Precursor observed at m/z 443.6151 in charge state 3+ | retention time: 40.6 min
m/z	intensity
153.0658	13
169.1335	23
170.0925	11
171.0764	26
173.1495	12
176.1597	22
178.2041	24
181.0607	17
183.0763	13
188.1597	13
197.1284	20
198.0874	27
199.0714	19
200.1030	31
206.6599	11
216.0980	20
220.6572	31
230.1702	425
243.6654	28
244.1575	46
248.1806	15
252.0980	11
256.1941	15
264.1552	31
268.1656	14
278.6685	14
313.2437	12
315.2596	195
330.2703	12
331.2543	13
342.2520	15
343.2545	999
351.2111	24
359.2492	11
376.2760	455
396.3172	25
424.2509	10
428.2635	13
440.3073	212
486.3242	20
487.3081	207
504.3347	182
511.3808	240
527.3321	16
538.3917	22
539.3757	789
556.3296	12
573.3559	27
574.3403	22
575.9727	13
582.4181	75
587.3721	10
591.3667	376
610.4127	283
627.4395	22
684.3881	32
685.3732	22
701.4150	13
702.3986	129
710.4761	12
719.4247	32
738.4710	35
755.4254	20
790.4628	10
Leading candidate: [TMT6plex]-LPVAQSQK[TMT6plex], near certain, 99%
Formula: C54[13C]8H107N13[15N]2O16
Calculated mass: 1327.8229 Da
Precursor error: +0.4 ppm
Bond coverage: 7 of 7
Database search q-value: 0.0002
Source protein: MICOS complex subunit Mic60 (Immt, Q8CAQ8)
Species: Mus musculus
Measured neutral mass: 1327.823 Da
Order not shown by the fragments: none
Assignments: int. PV-CO = 169.1335, int. PV = 197.1284, int. QS-H2O = 198.0874, int. AQ = 200.1030, int. QS = 216.0980, cleaved tag = 230.1702, y2-NH3++ = 244.1575, int. PVA = 268.1656, a1 = 315.2596, b1 = 343.2545, y4-H2O++ = 351.2111, y1-NH3 = 359.2492, y1 = 376.2760, b2 = 440.3073, y2-H2O = 486.3242, y2-NH3 = 487.3081, y2 = 504.3347, a3 = 511.3808, b3 = 539.3757, y3-H2O = 573.3559, y3-NH3 = 574.3403, a4 = 582.4181, y3 = 591.3667, b4 = 610.4127, y4-H2O = 701.4150, y4-NH3 = 702.3986, a5 = 710.4761, y4 = 719.4247, b5 = 738.4710, y5 = 790.4628

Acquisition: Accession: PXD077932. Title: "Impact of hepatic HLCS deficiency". Sampled organism(s): Mus musculus. The sample: run type: fraction series; material: liver; genotype: Hlcs floxed; time: 24 h fasted; tmt mix: eGFP-injected control and iCre-injected Hlcs liver knockout; fraction: 11. Proteins were cut into peptides with trypsin. The measurements used Orbitrap Fusion Lumos as the mass spectrometer and HCD for fragmentation.